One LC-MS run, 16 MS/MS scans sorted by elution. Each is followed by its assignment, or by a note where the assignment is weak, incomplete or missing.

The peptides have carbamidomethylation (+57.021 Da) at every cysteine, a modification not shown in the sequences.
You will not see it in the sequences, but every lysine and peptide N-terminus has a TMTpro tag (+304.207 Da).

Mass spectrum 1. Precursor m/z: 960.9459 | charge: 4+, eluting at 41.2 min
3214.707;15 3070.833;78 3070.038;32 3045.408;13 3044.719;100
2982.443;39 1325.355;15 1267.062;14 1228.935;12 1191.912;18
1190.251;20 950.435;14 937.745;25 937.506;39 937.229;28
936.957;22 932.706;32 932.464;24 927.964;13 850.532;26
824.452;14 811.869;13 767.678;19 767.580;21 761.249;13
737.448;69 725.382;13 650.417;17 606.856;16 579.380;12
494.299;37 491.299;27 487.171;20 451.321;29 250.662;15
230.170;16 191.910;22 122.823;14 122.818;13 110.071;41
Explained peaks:
y4 737.448
H immonium 110.071
y6²⁺ 494.299
y1 451.321
y5 850.532
y3 650.417
y8²⁺ 606.856
b4 824.452
b3 725.382
y2 579.380
Likeliest peptide: YQEVS(+79.97)QNDSHEHLNNTSSSSPQHLSAQK, probability 0.25 or YQEVSQNDSHEHLNNTSSSS(+79.97)PQHLSAQK, probability 0.20 or YQEVSQNDS(+79.97)HEHLNNTSSSSPQHLSAQK, probability 0.15 or YQEVSQNDSHEHLNNTS(+79.97)SSSPQHLSAQK, probability 0.10
The peaks do not settle the modification site.
Measured neutral mass: 3839.754 Da

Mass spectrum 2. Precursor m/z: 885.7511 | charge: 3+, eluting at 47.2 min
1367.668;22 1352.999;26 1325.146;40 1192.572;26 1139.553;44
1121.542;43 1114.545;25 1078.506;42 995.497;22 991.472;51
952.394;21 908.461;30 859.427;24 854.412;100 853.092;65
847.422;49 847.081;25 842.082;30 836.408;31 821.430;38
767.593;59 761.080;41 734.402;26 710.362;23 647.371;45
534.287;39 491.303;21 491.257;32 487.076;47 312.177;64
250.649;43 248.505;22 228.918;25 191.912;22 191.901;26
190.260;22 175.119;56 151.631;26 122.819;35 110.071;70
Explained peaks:
y8-H3PO4 854.412
H immonium 110.071
parent-H3PO4³⁺ 853.092
y2 312.177
y1 175.119
y9-H3PO4 991.472
b3 647.371
b9 1139.553
b9-H2O 1121.542
y10-H3PO4 1078.506
b2 534.287
b5 821.430
b6 908.461
b4 734.402
y6-H3PO4 710.362
b7 995.497
y8 952.394
Likeliest peptide: NDLSSSSGSLNLSHGSSS(+79.97)LEHR, probability 0.55 or NDLSSSSGSLNLSHGSS(+79.97)SLEHR, probability 0.35 or NDLSSSSGSLNLSHGS(+79.97)SSLEHR, probability 0.05
The peaks do not settle the modification site.
Protein: Rho guanine nucleotide exchange factor 10 (Arhgef10, Q8C033); Measured neutral mass: 2654.231 Da

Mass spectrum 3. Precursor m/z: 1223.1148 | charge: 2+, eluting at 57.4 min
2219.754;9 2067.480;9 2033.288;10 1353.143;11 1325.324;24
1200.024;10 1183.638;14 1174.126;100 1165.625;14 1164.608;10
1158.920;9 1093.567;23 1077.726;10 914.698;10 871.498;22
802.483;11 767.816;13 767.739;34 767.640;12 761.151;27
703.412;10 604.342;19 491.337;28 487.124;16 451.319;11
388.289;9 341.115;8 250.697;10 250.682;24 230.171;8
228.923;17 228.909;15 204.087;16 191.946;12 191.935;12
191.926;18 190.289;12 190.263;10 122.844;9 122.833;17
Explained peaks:
parent-H3PO4²⁺ 1174.126
y7 1093.567
b6-H3PO4 871.498
b3 604.342
b9-H3PO4 1183.638
b5 802.483
y1 451.319
y8 1164.608
b4 703.412
Likeliest peptide: NGQVVS(+79.97)PQSAPACAENK, probability 0.85 or NGQVVSPQS(+79.97)APACAENK, probability 0.05
The peaks do not settle the modification site.
Molecular formula: C87[13C]14H168N25[15N]4O36PS; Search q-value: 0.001; Protein: Anion exchange protein (Slc4a10, R4H243); Measured neutral mass: 2444.215 Da; Stretches of unproven order: N1-Q3, S6-S9, P11-N16

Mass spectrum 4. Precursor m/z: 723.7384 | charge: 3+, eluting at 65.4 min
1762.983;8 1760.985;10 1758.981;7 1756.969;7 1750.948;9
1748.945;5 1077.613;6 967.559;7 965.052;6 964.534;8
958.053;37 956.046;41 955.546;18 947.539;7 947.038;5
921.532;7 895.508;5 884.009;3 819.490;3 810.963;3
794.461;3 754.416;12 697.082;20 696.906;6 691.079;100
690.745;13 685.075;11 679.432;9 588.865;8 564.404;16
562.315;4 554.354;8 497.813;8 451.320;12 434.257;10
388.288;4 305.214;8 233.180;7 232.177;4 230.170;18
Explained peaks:
parent-H3PO4³⁺ 691.079
y2 564.404
y1 451.320
b8-H3PO4²⁺ 754.416
b1 434.257
y3 679.432
whole tag 305.214
y6-H3PO4 964.534
b4²⁺ 554.354
b3²⁺ 497.813
b5-H3PO4²⁺ 588.865
b7-H3PO4²⁺ 696.906
y7-H3PO4 1077.613
y5 895.508
b2 562.315
y4 794.461
y9-H3PO4²⁺ 819.490
b9-H3PO4²⁺ 810.963
Likeliest peptide: EQKLS(+79.97)TDDLK, probability 0.99
Molecular formula: C73[13C]21H161N16[15N]6O32P; Protein: Sodium channel regulatory subunit beta-2 (Scn2b, Q56A07); Measured neutral mass: 2168.193 Da; Stretches of unproven order: none

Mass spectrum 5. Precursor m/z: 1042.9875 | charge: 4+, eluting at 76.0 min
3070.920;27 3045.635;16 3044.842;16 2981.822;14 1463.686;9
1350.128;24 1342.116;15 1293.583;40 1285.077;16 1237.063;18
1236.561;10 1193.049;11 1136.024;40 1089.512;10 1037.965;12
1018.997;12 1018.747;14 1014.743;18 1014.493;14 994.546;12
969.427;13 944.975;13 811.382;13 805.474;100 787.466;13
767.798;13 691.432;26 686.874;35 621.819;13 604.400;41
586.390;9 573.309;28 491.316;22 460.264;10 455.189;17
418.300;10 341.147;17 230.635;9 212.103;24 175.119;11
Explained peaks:
b5 805.474
b3 604.400
y23-H3PO4²⁺ 1293.583
y20-H3PO4²⁺ 1136.024
b4 691.432
y24-H3PO4²⁺ 1350.128
internal-NP 212.103
b2 491.316
y22-H3PO4²⁺ M+1 1237.063
internal-PNE 341.147
internal-NPNE 455.189
y17-H3PO4²⁺ 969.427
b5-H2O 787.466
y14-H3PO4²⁺ 811.382
y18-H3PO4²⁺ 1037.965
y21-H3PO4²⁺ 1193.049
y1 175.119
y22-H3PO4²⁺ 1236.561
y3 460.264
b3-H2O 586.390
y12-H3PO4 1463.686
y3²⁺ 230.635
Likeliest peptide: SVISNPNENLINSNPVHNSDSANTEQAYLS(+79.97)DRER, probability 0.45 or SVISNPNENLINSNPVHNSDS(+79.97)ANTEQAYLSDRER, probability 0.20 or SVISNPNENLINSNPVHNSDSANT(+79.97)EQAYLSDRER, probability 0.20
The peaks do not settle the modification site.
Protein: BTB/POZ domain-containing protein 8 (Btbd8, D3YUB6); Measured neutral mass: 4167.921 Da

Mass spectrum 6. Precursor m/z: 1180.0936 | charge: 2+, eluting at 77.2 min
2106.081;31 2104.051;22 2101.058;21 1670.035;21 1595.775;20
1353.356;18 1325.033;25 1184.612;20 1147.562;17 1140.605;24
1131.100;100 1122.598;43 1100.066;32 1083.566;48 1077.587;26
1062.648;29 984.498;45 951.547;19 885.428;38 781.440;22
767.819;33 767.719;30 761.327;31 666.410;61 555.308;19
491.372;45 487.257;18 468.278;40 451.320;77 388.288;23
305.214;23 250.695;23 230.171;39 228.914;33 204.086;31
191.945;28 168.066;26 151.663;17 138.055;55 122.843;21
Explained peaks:
parent-H3PO4²⁺ 1131.100
y1 451.320
y3 666.410
b7 1083.566
b6 984.498
b1 468.278
b5 885.428
y8-H3PO4 1077.587
whole tag 305.214
y4 781.440
b13-H3PO4 1595.775
b8 1184.612
b2 555.308
y6 951.547
Likeliest peptide: YSNSEVVTGS(+79.97)GLDSQK, probability 0.99
Molecular formula: C85[13C]14H162N21[15N]4O38P; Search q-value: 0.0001; Protein: Cytoplasmic FMR1-interacting protein 2 (Cyfip2, Q5SQX6); Measured neutral mass: 2358.173 Da; Stretches of unproven order: N3-E5, G9-S10, G11-L12, S14-Q15

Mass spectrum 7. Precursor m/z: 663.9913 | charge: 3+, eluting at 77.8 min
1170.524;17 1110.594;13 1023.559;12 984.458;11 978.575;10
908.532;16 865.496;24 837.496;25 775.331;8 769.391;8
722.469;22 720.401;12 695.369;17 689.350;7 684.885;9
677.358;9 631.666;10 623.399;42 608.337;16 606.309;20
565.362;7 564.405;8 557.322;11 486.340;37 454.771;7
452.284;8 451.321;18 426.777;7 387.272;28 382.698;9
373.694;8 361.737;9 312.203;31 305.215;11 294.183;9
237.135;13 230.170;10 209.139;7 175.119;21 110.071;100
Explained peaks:
H immonium 110.071
y5 623.399
y4 486.340
y5²⁺ 312.203
y3 387.272
y7 837.496
y6 722.469
y1 175.119
b9-H3PO4 1170.524
b4-H3PO4 695.369
y8 908.532
b3-H3PO4 608.337
y10 1110.594
internal-VH 237.135
y9 1023.559
whole tag 305.215
b7-H3PO4 984.458
y6²⁺ 361.737
b1 452.284
b4-H2O 775.331
y8²⁺ 454.771
internal-VH-CO 209.139
Likeliest peptide: FS(+79.97)SSSSDADVHVLVR, probability 0.45 or FSS(+79.97)SSSDADVHVLVR, probability 0.40 or FSSS(+79.97)SSDADVHVLVR, probability 0.10 or FSSSS(+79.97)SDADVHVLVR, probability 0.05
The peaks do not settle the modification site.
Protein: Bridge-like lipid transfer protein family member 3B (Bltp3b, A2RSJ4); Measured neutral mass: 1988.952 Da

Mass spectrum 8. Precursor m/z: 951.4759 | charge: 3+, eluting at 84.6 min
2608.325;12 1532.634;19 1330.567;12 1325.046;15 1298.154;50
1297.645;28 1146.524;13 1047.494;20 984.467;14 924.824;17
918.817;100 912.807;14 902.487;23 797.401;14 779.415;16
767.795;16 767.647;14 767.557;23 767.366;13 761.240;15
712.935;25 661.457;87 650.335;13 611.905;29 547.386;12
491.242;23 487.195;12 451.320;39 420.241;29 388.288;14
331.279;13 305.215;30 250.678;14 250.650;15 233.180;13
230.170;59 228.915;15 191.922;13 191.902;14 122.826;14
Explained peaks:
parent-H3PO4³⁺ 918.817
y3 661.457
y1 451.320
whole tag 305.215
b1 420.241
y5²⁺ 611.905
y7²⁺ 712.935
b13-H3PO4²⁺ 1047.494
b11-H3PO4 1532.634
b4 797.401
b7 1146.524
b3 650.335
y4²⁺ 547.386
b9-H3PO4 1330.567
Likeliest peptide: DETFGEYS(+79.97)DSDEKPLK, probability 0.90 or DETFGEYSDS(+79.97)DEKPLK, probability 0.05
The peaks do not settle the modification site.
Molecular formula: C104[13C]21H194N21[15N]6O45P; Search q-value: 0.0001; Protein: Neural cell adhesion molecule L1-like protein (Chl1, P70232); Measured neutral mass: 2851.406 Da; Stretches of unproven order: E2-T3, G5-Y7, S8-D9, S10-D11, P14-L15

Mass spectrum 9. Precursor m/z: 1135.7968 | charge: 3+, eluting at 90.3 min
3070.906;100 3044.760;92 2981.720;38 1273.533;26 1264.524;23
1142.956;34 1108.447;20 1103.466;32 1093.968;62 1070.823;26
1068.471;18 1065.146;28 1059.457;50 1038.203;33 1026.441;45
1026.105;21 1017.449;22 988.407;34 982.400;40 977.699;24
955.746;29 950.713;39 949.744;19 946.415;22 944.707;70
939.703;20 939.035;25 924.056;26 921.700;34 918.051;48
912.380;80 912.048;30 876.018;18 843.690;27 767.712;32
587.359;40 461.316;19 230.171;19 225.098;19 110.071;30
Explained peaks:
b16-H3PO4²⁺ 1059.457
b3-H3PO4 587.359
b17-H2O²⁺ 1142.956
y8-H2O 988.407
y9 1103.466
H immonium 110.071
b20-H3PO4²⁺ 1273.533
b16²⁺ 1108.447
b1 461.316
Likeliest peptide: RGS(+79.97)GSACSLFCCCGRDSPEDHS(+79.97)LLVN, probability 0.30 or RGSGS(+79.97)ACSLFCCCGRDSPEDHS(+79.97)LLVN, probability 0.15 or RGSGSACS(+79.97)LFCCCGRDSPEDHS(+79.97)LLVN, probability 0.05
The peaks do not settle the modification site.
Measured neutral mass: 3404.369 Da

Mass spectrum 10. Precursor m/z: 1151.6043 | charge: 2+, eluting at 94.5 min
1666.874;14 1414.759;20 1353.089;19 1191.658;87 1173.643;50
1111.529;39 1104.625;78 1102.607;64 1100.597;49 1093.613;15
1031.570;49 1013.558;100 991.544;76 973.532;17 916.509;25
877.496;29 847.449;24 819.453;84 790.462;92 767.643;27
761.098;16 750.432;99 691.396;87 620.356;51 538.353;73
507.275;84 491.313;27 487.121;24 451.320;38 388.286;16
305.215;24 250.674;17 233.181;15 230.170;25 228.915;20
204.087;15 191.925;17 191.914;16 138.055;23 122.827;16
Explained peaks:
y7-H3PO4 1013.558
y4 750.432
b5 790.462
b4 691.396
b9 1191.658
y5-H3PO4 819.453
b2 507.275
b8 1104.625
b7 991.544
y2 538.353
parent-H3PO4²⁺ 1102.607
b3 620.356
b9-H2O 1173.643
y8-H3PO4 1100.597
y7 1111.529
y1 451.320
b6 877.496
y6-H3PO4 916.509
whole tag 305.215
y11-H3PO4 1414.759
b7-H2O 973.532
b14-H3PO4 1666.874
Likeliest peptide: SDLAVSNISPPS(+79.97)PDSK, probability 0.99
Molecular formula: C84[13C]14H163N20[15N]4O36P; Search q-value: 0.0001; Measured neutral mass: 2301.194 Da; Stretches of unproven order: S1-D2, P10-S12, P13-D14

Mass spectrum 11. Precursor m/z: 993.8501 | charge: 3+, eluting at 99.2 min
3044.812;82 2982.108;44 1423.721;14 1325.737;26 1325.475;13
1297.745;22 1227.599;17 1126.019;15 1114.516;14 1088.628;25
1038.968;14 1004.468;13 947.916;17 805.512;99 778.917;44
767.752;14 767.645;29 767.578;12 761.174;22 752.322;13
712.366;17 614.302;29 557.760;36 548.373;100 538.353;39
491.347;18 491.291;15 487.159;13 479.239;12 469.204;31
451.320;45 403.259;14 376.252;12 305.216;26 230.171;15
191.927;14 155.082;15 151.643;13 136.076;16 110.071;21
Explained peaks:
y5 805.512
y1 451.320
y14²⁺ 778.917
y2 538.353
b6²⁺ 557.760
internal-PGAGAD 469.204
b7²⁺ 614.302
whole tag 305.216
b9-H3PO4 1325.737
y8 1088.628
b7 1227.599
b9²⁺ 712.366
b9 1423.721
b6 1114.516
y5²⁺ 403.259
Likeliest peptide: RES(+79.97)EVELPVPGAGADGPEPGLSK, probability 0.90
Molecular formula: C114[13C]14H210N29[15N]4O45P; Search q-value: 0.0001; Protein: RNA binding protein fox-1 homolog 2 (Rbfox2, Q8BP71); Measured neutral mass: 2978.528 Da; Stretches of unproven order: R1-E6, P8-V9, P10-D15, G16-E18, P19-L21

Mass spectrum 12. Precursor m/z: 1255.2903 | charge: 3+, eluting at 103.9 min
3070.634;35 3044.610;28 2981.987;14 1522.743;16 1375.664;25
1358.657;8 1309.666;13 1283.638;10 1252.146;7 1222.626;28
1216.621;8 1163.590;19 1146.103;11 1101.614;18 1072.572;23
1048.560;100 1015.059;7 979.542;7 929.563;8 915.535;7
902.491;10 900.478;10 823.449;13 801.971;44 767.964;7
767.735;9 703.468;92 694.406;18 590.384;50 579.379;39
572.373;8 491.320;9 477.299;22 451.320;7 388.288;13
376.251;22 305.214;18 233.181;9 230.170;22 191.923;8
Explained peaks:
y6 1048.560
b4 703.468
b3 590.384
b10-H3PO4²⁺ 801.971
y2 579.379
parent-H3PO4³⁺ 1222.626
y9 1375.664
b15-H3PO4²⁺ 1072.572
b2 477.299
b1 376.251
y7 1163.590
whole tag 305.214
y3 694.406
b8 1101.614
y10 1522.743
b19-H3PO4²⁺ 1309.666
y4 823.449
b16-H3PO4²⁺ 1146.103
internal-PQEDK 902.491
b6 929.563
b19²⁺ 1358.657
b3-H2O 572.373
b13-H3PO4²⁺ 979.542
b14-H3PO4²⁺ 1015.059
b18-H3PO4²⁺ 1252.146
Likeliest peptide: ATLLPEGDKS(+79.97)PEEADFPDDPQEDKQ, probability 0.99
Molecular formula: C142[13C]21H255N32[15N]6O60P; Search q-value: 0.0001; Protein: Proline-rich protein 15 (Prr15, Q9D1T5); Measured neutral mass: 3762.849 Da; Stretches of unproven order: P5-E6, G7-D8, K9-D15, P17-D18, P20-Q21, K24-Q25

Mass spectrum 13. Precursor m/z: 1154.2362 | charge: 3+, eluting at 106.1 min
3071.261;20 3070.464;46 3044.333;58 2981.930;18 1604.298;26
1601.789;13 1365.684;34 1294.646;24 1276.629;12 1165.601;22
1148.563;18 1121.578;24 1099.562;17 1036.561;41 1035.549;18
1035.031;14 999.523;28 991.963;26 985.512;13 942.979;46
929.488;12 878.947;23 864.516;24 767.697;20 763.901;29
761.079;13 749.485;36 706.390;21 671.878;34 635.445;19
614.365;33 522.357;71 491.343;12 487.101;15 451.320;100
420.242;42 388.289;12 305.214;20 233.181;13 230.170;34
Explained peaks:
y1 451.320
y2 522.357
b11-H3PO4²⁺ 942.979
b1 420.242
y7 1036.561
y4 749.485
b6²⁺ 671.878
y10 1365.684
b5²⁺ 614.365
b8-H3PO4²⁺ 763.901
b12-H3PO4²⁺ 999.523
b11²⁺ 991.963
y5 864.516
y9 1294.646
parent-H3PO4³⁺ 1121.578
b10-H3PO4²⁺ 878.947
y8 1165.601
b7-H3PO4²⁺ 706.390
whole tag 305.214
y3 635.445
b14-H3PO4²⁺ 1099.562
b13-H3PO4²⁺ 1035.031
y9-H2O 1276.629
Likeliest peptide: DIKFDDS(+79.97)DTEQIAEEGDDNLAK, probability 0.99
Molecular formula: C126[13C]21H234N29[15N]6O57P; Protein: 1-phosphatidylinositol 3-phosphate 5-kinase (Pikfyve, D3Z5N5); Measured neutral mass: 3459.687 Da; Stretches of unproven order: I2-D5, S7-Q11, G16-D17

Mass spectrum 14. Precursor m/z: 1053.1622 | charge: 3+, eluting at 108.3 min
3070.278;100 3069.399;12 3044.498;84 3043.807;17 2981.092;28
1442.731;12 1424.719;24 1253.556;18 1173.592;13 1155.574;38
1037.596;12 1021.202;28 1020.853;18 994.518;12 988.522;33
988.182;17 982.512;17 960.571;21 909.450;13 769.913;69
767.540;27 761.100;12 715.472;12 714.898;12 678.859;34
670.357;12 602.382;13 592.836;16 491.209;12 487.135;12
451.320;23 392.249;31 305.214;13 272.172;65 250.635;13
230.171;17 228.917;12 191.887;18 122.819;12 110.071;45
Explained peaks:
y2 272.172
H immonium 110.071
y10-H3PO4 1155.574
b1 392.249
y13-H3PO4 1424.719
b7 960.571
y10 1253.556
b9²⁺ 592.836
b3 602.382
whole tag 305.214
b4 715.472
Likeliest peptide: SPLLSASHSGNVT(+79.97)PTAPPYLQESS(+79.97)PR, probability 0.75 or SPLLSASHSGNVT(+79.97)PTAPPYLQES(+79.97)SPR, probability 0.05 or SPLLSASHS(+79.97)GNVTPTAPPYLQESS(+79.97)PR, probability 0.05
The peaks do not settle the modification site.
Protein: Type 2 phosphatidylinositol 4,5-bisphosphate 4-phosphatase (Pip4p2, Q9CZX7); Measured neutral mass: 3156.465 Da

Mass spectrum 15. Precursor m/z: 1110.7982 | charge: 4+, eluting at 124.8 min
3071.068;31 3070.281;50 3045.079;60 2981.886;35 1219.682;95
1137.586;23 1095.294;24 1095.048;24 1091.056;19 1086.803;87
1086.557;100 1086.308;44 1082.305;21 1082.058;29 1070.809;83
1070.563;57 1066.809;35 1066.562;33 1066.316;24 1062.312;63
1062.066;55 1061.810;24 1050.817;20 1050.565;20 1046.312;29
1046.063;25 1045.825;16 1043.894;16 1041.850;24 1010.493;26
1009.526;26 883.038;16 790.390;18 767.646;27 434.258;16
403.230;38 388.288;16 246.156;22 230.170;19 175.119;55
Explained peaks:
parent-H3PO4⁴⁺ M+1 1086.557
y11 1219.682
parent-H3PO4⁴⁺ M+2 1086.803
y1 175.119
parent-H3PO4⁴⁺ 1086.308
y3 403.230
y13²⁺ 883.038
b14-H2O²⁺ 1043.894
Likeliest peptide: GS(+79.97)Y(+79.97)M(+15.99)EVEDNRSQVETEDLILKPGVVHVIDIDR, probability 0.40 or GS(+79.97)YM(+15.99)EVEDNRS(+79.97)QVETEDLILKPGVVHVIDIDR, probability 0.05 or GSY(+79.97)M(+15.99)EVEDNRS(+79.97)QVETEDLILKPGVVHVIDIDR, probability 0.05
The peaks do not settle the modification site.
Measured neutral mass: 4439.164 Da

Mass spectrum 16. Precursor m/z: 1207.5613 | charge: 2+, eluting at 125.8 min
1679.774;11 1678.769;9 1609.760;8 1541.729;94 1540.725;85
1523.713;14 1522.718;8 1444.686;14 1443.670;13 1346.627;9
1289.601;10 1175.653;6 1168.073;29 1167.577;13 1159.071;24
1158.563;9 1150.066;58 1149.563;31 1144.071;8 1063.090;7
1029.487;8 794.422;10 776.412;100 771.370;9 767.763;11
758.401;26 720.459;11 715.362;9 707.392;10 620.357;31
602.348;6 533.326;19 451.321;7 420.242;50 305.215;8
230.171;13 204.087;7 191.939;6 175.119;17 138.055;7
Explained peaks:
b5-H3PO4 776.412
y13 M+1 1541.729
y13 1540.725
b1 420.242
b3 620.357
b2 533.326
y1 175.119
y13-NH3 1523.713
y12 M+1 1444.686
y12 1443.670
b4 707.392
y10 1289.601
y11 1346.627
y5 715.362
parent-H3PO4²⁺ 1158.563
y14-H3PO4 1609.760
y8 1029.487
whole tag 305.215
y13-H2O 1522.718
b3-H2O 602.348
Likeliest peptide: DLSSS(+79.97)PPGPYGQEMYVFR, probability 0.99
Molecular formula: C99[13C]7H158N23[15N]2O35PS; Protein: 5'-AMP-activated protein kinase subunit beta-2 (Prkab2, Q6PAM0); Measured neutral mass: 2413.108 Da; Stretches of unproven order: P9-Y10, G11-E13, M14-F17

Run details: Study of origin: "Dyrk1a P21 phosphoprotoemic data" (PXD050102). The sample material stems from Mus musculus. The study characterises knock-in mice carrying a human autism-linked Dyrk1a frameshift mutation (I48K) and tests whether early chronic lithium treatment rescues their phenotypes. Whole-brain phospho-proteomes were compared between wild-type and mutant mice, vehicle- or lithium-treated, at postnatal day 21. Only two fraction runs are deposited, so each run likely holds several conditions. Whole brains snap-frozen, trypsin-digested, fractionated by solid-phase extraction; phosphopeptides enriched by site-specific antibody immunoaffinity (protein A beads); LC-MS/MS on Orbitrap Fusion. Experimental condition: material: whole brain; time: postnatal day 21; extract: phosphopeptide immunoaffinity enrichment. The peptides come from proteins digested with trypsin. Spectra were acquired by HCD fragmentation; the instrument was Orbitrap Fusion.